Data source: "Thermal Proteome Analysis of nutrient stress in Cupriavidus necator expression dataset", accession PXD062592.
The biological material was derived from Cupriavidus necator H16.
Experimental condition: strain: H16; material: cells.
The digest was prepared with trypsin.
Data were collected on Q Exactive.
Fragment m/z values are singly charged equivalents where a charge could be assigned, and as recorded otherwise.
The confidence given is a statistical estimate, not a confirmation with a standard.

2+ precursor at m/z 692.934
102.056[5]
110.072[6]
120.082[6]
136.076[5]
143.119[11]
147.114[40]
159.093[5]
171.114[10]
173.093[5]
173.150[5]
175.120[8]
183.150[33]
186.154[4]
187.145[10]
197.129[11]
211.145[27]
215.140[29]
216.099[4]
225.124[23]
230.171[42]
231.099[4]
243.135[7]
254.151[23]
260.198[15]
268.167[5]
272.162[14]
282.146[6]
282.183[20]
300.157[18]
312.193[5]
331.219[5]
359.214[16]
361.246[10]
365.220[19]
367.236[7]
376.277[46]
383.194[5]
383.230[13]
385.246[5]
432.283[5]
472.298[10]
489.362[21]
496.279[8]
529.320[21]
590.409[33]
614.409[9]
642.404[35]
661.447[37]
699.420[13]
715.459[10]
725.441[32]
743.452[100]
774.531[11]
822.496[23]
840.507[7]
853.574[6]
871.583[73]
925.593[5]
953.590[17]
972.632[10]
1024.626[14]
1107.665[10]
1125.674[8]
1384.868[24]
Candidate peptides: {"ELGLTPLATIK(+229.16)": "99%"}
Modified residues: a TMT 6/10/11-plex tag on K11
Explained intensity: 42%
Cleavages seen: 9 of 10
Species: Cupriavidus necator
Fragment ions: 871.58: y6; 376.28: y1; 230.17: cleaved tag; 661.45: y4; 590.41: y3; 215.14: a2; 1384.87: parent; 225.12: b2-H2O; 489.36: y2; 282.18: int(PLA); 300.16: b3; 272.16: a3; 383.23: int(TPLA); 774.53: y5; 972.63: y7; 496.28: b5-H2O; 243.14: b2; 282.15: b3-H2O; 853.57: y6-H2O; 385.25: int(LGLT); 312.19: int(LTP); 102.06: a1